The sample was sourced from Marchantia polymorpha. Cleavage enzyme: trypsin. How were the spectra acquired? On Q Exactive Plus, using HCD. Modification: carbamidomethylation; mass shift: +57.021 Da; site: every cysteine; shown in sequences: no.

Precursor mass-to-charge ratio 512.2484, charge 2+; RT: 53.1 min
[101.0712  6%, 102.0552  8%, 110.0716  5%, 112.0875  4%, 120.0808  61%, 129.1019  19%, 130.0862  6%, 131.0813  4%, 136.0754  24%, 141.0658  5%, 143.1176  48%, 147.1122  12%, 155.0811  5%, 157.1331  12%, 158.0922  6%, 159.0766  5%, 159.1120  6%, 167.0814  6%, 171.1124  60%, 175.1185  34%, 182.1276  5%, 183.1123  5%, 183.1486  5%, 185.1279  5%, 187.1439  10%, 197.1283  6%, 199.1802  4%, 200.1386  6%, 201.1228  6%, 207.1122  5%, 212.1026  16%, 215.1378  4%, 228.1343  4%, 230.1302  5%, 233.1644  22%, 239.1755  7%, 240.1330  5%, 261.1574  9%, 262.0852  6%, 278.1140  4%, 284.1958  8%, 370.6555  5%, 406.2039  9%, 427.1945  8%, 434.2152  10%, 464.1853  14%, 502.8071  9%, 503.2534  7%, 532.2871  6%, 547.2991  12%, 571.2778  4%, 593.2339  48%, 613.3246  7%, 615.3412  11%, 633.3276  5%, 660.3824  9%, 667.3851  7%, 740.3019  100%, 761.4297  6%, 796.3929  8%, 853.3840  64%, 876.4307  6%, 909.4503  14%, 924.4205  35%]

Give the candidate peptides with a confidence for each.
VALFECER (very high)

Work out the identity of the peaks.
175.12 y1 +R | 593.23 y4 +ECE | 740.30 y5 +F | 370.66 y5++ | 853.38 y6 +L | 427.19 y6++ | 924.42 y7 +A | 171.11 b2 +VA | 284.20 b3 +L | 158.09 y1-NH3 | 143.12 a2 | 157.13 AL-CO internal | 185.13 AL internal | 233.16 LF-CO internal | 261.16 LF internal | 102.06 immonium E | 112.09 immonium R-NH3 | 120.08 immonium F

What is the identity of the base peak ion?
m/z 740.3019 is due to y5, that is, the last 5 residues (FECER), charge 1+.